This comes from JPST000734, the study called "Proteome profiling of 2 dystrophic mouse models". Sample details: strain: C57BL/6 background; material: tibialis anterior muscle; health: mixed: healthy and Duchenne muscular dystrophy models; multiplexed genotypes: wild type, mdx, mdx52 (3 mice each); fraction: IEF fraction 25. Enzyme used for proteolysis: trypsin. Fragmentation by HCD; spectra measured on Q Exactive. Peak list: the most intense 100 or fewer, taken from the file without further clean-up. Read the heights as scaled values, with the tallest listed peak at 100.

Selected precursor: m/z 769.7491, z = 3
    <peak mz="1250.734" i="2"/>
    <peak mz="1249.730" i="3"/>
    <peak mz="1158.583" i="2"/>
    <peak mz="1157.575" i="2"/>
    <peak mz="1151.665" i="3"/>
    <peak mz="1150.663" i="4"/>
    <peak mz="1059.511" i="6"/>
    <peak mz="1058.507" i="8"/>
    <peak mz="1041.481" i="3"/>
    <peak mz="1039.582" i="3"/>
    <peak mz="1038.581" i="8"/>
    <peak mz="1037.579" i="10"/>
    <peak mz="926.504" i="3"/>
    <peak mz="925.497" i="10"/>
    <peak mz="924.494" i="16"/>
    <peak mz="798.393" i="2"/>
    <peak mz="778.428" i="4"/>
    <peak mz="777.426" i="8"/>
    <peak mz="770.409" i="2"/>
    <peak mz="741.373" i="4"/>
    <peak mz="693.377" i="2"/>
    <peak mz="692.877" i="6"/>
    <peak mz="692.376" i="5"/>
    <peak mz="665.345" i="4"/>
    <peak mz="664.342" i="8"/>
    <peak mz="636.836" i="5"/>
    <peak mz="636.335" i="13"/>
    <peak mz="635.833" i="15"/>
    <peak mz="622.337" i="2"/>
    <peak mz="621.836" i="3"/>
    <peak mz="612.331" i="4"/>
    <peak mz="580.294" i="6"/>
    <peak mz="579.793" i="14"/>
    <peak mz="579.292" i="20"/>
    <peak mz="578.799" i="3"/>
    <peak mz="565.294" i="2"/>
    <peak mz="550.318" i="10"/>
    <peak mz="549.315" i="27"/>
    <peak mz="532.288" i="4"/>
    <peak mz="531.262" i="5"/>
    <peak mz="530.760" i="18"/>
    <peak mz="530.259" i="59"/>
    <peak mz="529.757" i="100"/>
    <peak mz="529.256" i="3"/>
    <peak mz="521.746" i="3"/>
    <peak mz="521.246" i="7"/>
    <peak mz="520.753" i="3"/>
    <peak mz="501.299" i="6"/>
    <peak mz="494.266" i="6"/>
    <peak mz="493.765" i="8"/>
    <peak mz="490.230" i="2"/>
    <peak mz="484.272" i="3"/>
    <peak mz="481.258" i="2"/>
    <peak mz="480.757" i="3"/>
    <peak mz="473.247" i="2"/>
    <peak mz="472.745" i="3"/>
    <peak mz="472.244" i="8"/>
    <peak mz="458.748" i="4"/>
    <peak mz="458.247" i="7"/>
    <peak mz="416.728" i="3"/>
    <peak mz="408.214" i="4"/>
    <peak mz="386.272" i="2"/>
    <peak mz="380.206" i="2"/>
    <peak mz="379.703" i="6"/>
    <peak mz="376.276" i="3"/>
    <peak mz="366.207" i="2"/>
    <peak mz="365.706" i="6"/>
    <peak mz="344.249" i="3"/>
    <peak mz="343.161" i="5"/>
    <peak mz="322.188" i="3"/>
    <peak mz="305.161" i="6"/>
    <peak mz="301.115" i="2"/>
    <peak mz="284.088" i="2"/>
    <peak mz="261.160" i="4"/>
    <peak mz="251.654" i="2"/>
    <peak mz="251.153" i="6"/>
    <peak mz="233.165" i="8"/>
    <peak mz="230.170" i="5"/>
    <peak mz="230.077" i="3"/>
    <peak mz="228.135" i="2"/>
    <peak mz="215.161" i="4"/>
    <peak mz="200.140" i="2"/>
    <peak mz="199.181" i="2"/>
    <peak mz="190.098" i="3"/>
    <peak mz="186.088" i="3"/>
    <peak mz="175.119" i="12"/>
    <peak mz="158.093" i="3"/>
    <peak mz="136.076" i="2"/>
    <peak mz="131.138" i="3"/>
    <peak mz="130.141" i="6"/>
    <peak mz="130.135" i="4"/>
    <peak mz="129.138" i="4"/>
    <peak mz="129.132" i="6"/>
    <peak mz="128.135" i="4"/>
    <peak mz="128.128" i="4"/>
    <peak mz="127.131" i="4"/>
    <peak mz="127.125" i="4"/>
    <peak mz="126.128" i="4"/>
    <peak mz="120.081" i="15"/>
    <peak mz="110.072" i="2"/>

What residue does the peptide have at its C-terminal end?
R, arginine.

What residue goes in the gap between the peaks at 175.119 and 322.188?
Gap 147.069: phenylalanine (F), residue mass 147.068.

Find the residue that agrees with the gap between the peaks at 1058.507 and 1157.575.
Delta = 99.068; match: valine (V) (residue mass 99.068).

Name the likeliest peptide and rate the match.
(tmt)-RDQEGQDVLLFIDNIFR
Match probability: 99%

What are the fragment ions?
175.119: y1; 322.188: y2; 549.315: y4; 664.342: y5; 777.426: y6; 924.494: y7; 1037.579: y8; 1150.663: y9; 1249.730: y10; 386.272: b1; 501.299: b2; 251.153: b2²⁺; 379.703: b4²⁺; 408.214: b5²⁺; 472.244: b6²⁺; 1058.507: b7; 529.757: b7²⁺; 1157.575: b8; 579.292: b8²⁺; 635.833: b9²⁺; 692.376: b10²⁺; 158.093: y1-NH3; 305.161: y2-NH3; 532.288: y4-NH3; 484.272: b2-NH3; 612.331: b3-NH3; 741.373: b4-NH3; 798.393: b5-NH3; 1041.481: b7-NH3; 520.753: b7-H2O²⁺; 521.246: b7-NH3²⁺; 186.088: internal GQ; 200.140: internal NI-CO; 228.135: internal NI; 230.077: internal DN; 233.165: internal LF-CO; 261.160: internal LF; 301.115: internal GQD; 343.161: internal QDV; 490.230: internal FIDN; 120.081: imm(F); 230.170: tag ion; 126.128: reporter; 127.125: reporter; 127.131: reporter; 128.128: reporter; 128.135: reporter; 129.132: reporter; 129.138: reporter; 130.135: reporter; 130.141: reporter; 131.138: reporter; 251.654: b2²⁺ iso1; 380.206: b4²⁺ iso1; 472.745: b6²⁺ iso1; 473.247: b6²⁺ iso2; 521.746: b7-NH3²⁺ iso1; 530.259: b7²⁺ iso1; 530.760: b7²⁺ iso2; 531.262: b7²⁺ iso3; 550.318: y4 iso1; 579.793: b8²⁺ iso1; 580.294: b8²⁺ iso2; 636.335: b9²⁺ iso1; 636.836: b9²⁺ iso2; 665.345: y5 iso1; 692.877: b10²⁺ iso1; 693.377: b10²⁺ iso2; 778.428: y6 iso1; 925.497: y7 iso1; 926.504: y7 iso2; 1038.581: y8 iso1; 1039.582: y8 iso2; 1059.511: b7 iso1; 1151.665: y9 iso1; 1158.583: b8 iso1; 1250.734: y10 iso1

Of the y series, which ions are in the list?
y1, y2, y4, y5, y6, y7, y8, y9 and y10.

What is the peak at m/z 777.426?
It is y6 at m/z 777.426: the last 6 residues (IDNIFR), charge 1+.

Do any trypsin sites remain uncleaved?
1 left uncut: after R1.

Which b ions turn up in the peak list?
b1, b2, b4, b5, b6, b7, b8, b9 and b10.